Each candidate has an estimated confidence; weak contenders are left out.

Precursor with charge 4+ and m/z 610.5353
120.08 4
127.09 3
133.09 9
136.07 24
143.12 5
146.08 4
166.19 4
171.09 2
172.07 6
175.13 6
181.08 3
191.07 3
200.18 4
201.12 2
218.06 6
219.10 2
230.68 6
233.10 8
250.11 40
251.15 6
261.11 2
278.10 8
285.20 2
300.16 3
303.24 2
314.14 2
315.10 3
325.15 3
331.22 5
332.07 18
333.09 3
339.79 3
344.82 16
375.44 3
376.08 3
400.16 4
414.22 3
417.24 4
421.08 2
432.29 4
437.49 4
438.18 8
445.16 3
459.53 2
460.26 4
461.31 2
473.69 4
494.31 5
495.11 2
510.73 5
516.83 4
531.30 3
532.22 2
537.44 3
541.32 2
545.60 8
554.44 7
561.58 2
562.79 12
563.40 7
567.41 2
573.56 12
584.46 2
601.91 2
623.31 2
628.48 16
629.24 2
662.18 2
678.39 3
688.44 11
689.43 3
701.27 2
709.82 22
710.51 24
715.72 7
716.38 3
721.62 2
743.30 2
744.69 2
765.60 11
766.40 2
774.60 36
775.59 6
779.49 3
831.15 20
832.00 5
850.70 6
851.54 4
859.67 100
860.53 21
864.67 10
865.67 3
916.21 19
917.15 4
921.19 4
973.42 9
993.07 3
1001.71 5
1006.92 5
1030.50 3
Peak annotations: 175.13 is y1+ +R, 331.22 is y2+ +R, 460.26 is y3+ +E, 688.44 is y5+ +VE, 344.82 is y5++, 562.79 is y9++, 628.48 is y10++ +M, 709.82 is y11++ +Y, 774.60 is y12++ +E, 831.15 is y13++ +L, 859.67 is y14++ +G, 573.56 is y14+++, 916.21 is y15++ +I, 973.42 is y16++ +N, 278.10 is b2+ +NY, 438.18 is b3+ +C(cam), 765.60 is y12-H2O++, 250.11 is a2+, 136.07 is immonium Y, 689.43 is y5+ 13C
Putative peptide: NYC(cam)GNIGLEYMHIADVEERR (prob. 0.99)
Mods: carbamidomethylation on C3
Calculated monoisotopic mass: 2438.1107 Da
Precursor error: +0.6 ppm
Share of listed intensity explained: 52%
Measured neutral mass: 2438.112 Da
Stretches of unproven order: N1-Y2, H12-D15, V16-E17

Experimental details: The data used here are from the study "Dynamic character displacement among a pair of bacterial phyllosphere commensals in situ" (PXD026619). Organisms in this study: Rhizobium sp. Leaf68 and Sphingomonas sp. Leaf257. Proteins were digested with trypsin. Measured on Orbitrap Fusion (HCD). Low-resolution MS/MS; allow 0.5 m/z on fragment masses.